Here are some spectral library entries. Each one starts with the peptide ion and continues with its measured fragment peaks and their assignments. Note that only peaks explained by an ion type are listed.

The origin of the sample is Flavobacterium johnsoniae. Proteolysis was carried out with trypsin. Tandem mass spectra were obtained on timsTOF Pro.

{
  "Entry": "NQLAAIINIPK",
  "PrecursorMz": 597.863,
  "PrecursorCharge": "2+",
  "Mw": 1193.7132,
  "mass": [952.620,839.525,584.382,454.301,820.468,356.192,244.167,822.515,454.267,438.271,498.268,427.230],
  "h": [100,85,60,25,22,21,14,13,13,12,12,11],
  "label": ["y9","y8","y5","IINI internal","b8-H2O","b3","y2","y8-NH3","y4-NH3","INIP internal","b5","b4"]
}
P(correct): 99%

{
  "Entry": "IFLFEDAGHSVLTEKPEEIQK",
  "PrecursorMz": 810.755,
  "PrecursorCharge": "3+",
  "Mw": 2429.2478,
  "mass": [1085.547,2317.175,1780.891,374.240,1029.014,2170.100,743.398,261.159,1020.003,955.472,725.370,1030.490,233.162,608.802,607.836,892.974,356.141,517.304,372.198,1101.559,881.964,836.425],
  "h": [100,66,59,46,42,38,31,26,23,20,19,17,14,14,12,11,11,10,10,10,9,9],
  "label": ["y19²⁺","y20","y16","b3","y18²⁺","y19","y6","b2","y18-H2O²⁺","y17²⁺","y6-H2O","b9","a2","b11²⁺","y10²⁺","b16²⁺","PEE internal","y4","y6²⁺","y9","y16-H2O²⁺","b7"]
}
P(correct): 99%

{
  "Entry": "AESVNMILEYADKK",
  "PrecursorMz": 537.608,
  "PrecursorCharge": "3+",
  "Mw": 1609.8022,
  "mass": [1410.736,866.468,624.332,662.355,979.530,1224.630,461.271,275.205,1110.595,761.885,555.797,443.261],
  "h": [100,63,36,11,11,11,10,9,9,8,8,6],
  "label": ["y12","y7","y5","y11²⁺","y8","y10","y4","y2","y9","y13-NH3²⁺","y9²⁺","y4-H2O"]
}
P(correct): 99%

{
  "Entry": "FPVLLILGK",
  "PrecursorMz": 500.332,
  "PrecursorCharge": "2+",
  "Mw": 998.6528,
  "mass": [656.470,852.591,755.544,543.394,430.300,423.301,317.221,536.385,326.244,310.211],
  "h": [100,73,63,23,20,19,12,9,5,5],
  "label": ["y6","y8","y7","y5","y4","PVLL internal","y3","PVLLI internal","VLL internal","PVL internal"]
}
P(correct): 99%

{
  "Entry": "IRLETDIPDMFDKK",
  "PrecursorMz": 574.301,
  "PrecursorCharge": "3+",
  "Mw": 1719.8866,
  "mass": [728.392,880.423,841.472,668.346,783.367,606.222,862.415,275.206,537.301,512.320,650.324,334.675,710.379,298.181,383.274,390.234],
  "h": [100,99,20,12,11,8,8,7,7,4,4,4,4,3,2,2],
  "label": ["b6","y7","b7","y5","y6","PDMFD internal","y7-H2O","y2","y4","b4","y5-H2O","y5²⁺","b6-H2O","b5-H2O²⁺","b3","y3"]
}
P(correct): 99%

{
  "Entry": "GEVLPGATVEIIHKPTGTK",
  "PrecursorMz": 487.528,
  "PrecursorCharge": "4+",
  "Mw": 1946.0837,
  "mass": [503.283,1548.866,1451.817,768.446,1530.864,806.439,553.296,697.896,662.384,553.318,624.342,441.260,631.377,707.383,611.864,751.405,266.163],
  "h": [100,97,74,66,65,33,30,27,26,19,17,16,14,10,10,10,8],
  "label": ["y5","y15","y14","y7","y15-H2O","b9-H2O","b6","y13²⁺","y12²⁺","y10-H2O²⁺","b7","y8²⁺","y6","b8-H2O","y11²⁺","y7-NH3","HK internal"]
}
P(correct): 98%